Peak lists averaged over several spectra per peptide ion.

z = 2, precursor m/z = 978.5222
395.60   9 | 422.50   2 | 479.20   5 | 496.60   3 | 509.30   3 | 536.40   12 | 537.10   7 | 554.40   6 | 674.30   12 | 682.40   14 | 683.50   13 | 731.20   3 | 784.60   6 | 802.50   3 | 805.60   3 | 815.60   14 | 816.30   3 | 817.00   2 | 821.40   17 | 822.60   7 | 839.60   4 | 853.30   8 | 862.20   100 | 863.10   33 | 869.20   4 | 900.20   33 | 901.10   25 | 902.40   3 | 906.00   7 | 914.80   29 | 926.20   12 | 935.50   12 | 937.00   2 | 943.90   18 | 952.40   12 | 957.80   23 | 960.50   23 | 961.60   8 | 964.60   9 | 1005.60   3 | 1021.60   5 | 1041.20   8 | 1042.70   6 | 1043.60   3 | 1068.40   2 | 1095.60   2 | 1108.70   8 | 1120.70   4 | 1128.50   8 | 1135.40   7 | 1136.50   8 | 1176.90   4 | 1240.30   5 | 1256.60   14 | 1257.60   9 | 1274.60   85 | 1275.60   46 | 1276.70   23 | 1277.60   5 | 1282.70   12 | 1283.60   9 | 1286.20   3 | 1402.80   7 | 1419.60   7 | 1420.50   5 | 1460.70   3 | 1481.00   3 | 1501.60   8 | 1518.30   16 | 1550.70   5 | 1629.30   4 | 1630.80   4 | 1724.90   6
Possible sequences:
  VGGLLGGKPGVTVFHMGDSK [0.99]
Chemical formula: C87H142N24O25S
Monoisotopic mass: 1955.0299 Da
Bonds covered: 10 of 19
Protein match: Isoaspartyl dipeptidase (iadA, P39377)
Protein positions: 187-206
Protein's organism: Escherichia coli
Residues the ladder does not order: V1-G2, G3-L4, L5-G7, P9-V11, T12-V13, G17-D18, S19-K20
Peak labels: b6-H2O+ = 479.20; b7-H2O+ = 536.40; y5+ = 537.10; b7+ = 554.40; y6+ = 674.30; b8+ = 682.40; y16++ = 815.60; y7+ = 821.40; y7+ isotope = 822.60; b18++ = 862.20; y18++ = 900.20; y8-H2O+ = 902.40; b11+ = 935.50; y9+ = 1021.60; y12-H2O+ = 1256.60; y12+ = 1274.60; y12+ isotope = 1275.60; b14+ = 1282.70; b14+ isotope = 1283.60; b16+ = 1550.70; y17-H2O+ = 1724.90

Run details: Biological source: Escherichia coli. Spectra were acquired by CID fragmentation. The fragment scans are low resolution (about ±0.5 m/z).